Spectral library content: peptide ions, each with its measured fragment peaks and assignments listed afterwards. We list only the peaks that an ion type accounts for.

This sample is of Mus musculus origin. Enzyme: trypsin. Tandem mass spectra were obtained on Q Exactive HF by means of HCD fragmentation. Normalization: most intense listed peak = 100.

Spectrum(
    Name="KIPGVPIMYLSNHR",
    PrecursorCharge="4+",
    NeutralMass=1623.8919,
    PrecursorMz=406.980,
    data=[(104.053, 21, "Imm-M"), (110.071, 27, "Imm-H"), (136.075, 100, "Imm-Y"), (175.119, 43, "y1"), (254.149, 43, "internal PGV"), (342.184, 15, "internal PIM"), (396.259, 26, "b4"), (467.334, 21, "a5"), (495.325, 14, "b5"), (513.252, 53, "y4"), (626.334, 49, "y5"), (789.399, 52, "y6"), (920.437, 32, "y7")]
)
Estimated probability: 99%

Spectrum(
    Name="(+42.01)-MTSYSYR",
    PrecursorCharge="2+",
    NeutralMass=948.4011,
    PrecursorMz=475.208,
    data=[(104.053, 65, "Imm-M"), (112.087, 13, "Imm-R-NH3"), (136.075, 100, "Imm-Y"), (146.063, 57, "a1"), (158.092, 16, "y1-NH3"), (161.092, 28, "internal TS-CO"), (174.058, 25, "b1"), (175.119, 82, "y1"), (189.087, 16, "internal TS"), (223.107, 22, "internal SY-CO"), (251.102, 15, "internal SY"), (257.095, 21, "b2-H2O"), (321.155, 14, "y2-NH3"), (338.181, 16, "y2"), (344.127, 11, "b3-H2O"), (425.213, 58, "y3"), (588.276, 93, "y4"), (675.308, 68, "y5"), (776.355, 54, "y6")]
)
Estimated probability: 99%

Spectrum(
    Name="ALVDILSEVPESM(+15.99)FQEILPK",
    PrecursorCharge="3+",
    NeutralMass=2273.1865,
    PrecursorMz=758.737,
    data=[(101.071, 11, "Imm-Q"), (102.055, 10, "Imm-E"), (120.081, 44, "Imm-F"), (129.102, 33, "y1-H2O"), (130.086, 8, "y1-NH3"), (147.113, 20, "y1"), (157.133, 34, "a2"), (183.113, 8, "internal LS-H2O"), (185.128, 44, "b2"), (199.108, 17, "internal PE-CO"), (201.123, 13, "internal LS"), (217.081, 17, "internal SE"), (226.155, 16, "y2-H2O"), (227.102, 17, "internal PE"), (229.118, 16, "internal DI"), (244.165, 100, "y2"), (312.155, 7, "internal LSE-H2O"), (328.186, 15, "internal LVD"), (330.165, 11, "internal LSE"), (342.201, 9, "internal DIL"), (357.247, 24, "y3"), (399.222, 25, "b4"), (484.311, 8, "a5"), (512.306, 15, "b5"), (727.433, 9, "y6"), (874.498, 11, "y7"), (1108.557, 7, "y9"), (1270.661, 13, "y11-CH4SO"), (1334.662, 19, "y11")]
)
Estimated probability: 99%

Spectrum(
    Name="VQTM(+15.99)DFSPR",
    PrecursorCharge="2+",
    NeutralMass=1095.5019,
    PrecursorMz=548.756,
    data=[(101.071, 31, "Imm-Q"), (120.081, 25, "Imm-F"), (158.092, 30, "y1-NH3"), (175.119, 61, "y1"), (211.107, 39, "b2-NH3"), (228.134, 30, "b2"), (272.171, 26, "y2"), (359.204, 23, "y3"), (506.271, 48, "y4"), (621.299, 35, "y5"), (805.382, 100, "y7-CH4SO"), (869.379, 48, "y7")]
)
Estimated probability: 99%